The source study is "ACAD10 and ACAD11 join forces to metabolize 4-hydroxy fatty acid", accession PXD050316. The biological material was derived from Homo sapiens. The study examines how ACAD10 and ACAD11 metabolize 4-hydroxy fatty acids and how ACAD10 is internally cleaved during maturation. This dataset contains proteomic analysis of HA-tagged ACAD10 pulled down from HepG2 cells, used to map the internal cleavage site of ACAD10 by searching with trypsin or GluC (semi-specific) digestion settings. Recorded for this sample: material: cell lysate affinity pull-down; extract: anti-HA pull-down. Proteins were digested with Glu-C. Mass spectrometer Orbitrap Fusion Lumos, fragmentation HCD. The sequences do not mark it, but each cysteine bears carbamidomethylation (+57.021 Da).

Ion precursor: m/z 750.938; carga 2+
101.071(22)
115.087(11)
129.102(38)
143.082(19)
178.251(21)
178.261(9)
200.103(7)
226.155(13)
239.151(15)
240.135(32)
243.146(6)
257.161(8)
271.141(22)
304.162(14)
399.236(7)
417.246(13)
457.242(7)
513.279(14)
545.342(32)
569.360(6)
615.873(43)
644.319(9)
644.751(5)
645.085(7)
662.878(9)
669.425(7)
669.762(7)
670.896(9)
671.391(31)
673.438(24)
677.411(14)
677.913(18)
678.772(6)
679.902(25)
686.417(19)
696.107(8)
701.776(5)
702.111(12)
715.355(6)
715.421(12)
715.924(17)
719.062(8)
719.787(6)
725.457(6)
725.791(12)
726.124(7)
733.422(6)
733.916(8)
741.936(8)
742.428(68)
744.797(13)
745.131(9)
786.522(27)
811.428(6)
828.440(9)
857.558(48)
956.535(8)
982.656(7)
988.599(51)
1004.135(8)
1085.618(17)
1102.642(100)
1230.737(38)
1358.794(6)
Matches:
#1 AAQKNMALKKIRE - 99%
PTMs: none | Monoisotopic mass: 1499.8606 Da | Share of listed intensity explained: 71% | Backbone bonds with an ion: 12 of 12 | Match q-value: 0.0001 | From protein: Myosin-9 (MYH9, P35579) | Measured neutral mass: 1499.861 Da | Stretches of unproven order: none
Peak annotations: 101.07: imm(Q); 115.09: a2; 143.08: b2; 200.10: internal AQ; 243.15: a3; 257.16: internal QK; 271.14: b3; 304.16: y2; 399.24: b4; 417.25: y3; 513.28: b5; 545.34: y4; 615.87: y10^2; 644.32: b6; 670.90: y11-H2O^2; 671.39: y11-NH3^2; 673.44: y5; 677.41: b12^2; 677.91: b12^2 13C; 679.90: y11^2; 715.36: b7; 715.42: y12^2; 715.92: y12^2 13C; 741.94: precursor-H2O^2; 742.43: precursor-NH3^2; 786.52: y6; 828.44: b8; 857.56: y7; 956.54: b9; 988.60: y8; 1085.62: y9-NH3; 1102.64: y9; 1230.74: y10; 1358.79: y11